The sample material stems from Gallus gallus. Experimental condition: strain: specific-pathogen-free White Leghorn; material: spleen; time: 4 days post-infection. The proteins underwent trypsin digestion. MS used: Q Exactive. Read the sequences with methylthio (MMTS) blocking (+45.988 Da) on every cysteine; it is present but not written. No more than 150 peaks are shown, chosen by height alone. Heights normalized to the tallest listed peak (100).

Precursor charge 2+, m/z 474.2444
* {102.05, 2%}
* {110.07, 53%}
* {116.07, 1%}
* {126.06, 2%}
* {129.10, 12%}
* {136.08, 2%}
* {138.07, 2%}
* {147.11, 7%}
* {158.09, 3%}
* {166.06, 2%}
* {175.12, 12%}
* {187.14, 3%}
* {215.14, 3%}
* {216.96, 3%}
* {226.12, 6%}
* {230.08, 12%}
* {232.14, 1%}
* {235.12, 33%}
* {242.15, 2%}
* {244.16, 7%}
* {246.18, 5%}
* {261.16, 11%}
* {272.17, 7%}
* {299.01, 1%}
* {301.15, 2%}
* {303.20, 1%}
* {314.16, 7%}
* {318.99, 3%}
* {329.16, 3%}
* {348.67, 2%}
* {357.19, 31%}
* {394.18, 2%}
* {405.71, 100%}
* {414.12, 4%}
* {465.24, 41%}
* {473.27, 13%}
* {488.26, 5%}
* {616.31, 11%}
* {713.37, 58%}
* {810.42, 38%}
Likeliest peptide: HPPQQQGR - 0.99
PTMs: none
Molecular formula: C39H62N16O12
Calculated mass: 946.4733 Da
Explained intensity: 78%
Bonds covered: 5 of 7
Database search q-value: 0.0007
Precursor neutral mass: 946.474 Da
Cleavage: one end was not made by the enzyme
Peaks accounted for: 110.07 -> imm H | 158.09 -> y1-NH3 | 175.12 -> y1 | 226.12 -> internal PQ | 235.12 -> b2 | 314.16 -> b3-H2O | 348.67 -> y6-NH3++ | 357.19 -> y6++ | 405.71 -> y7++ | 465.24 -> precursor-H2O++ | 488.26 -> y4 | 616.31 -> y5 | 713.37 -> y6 | 810.42 -> y7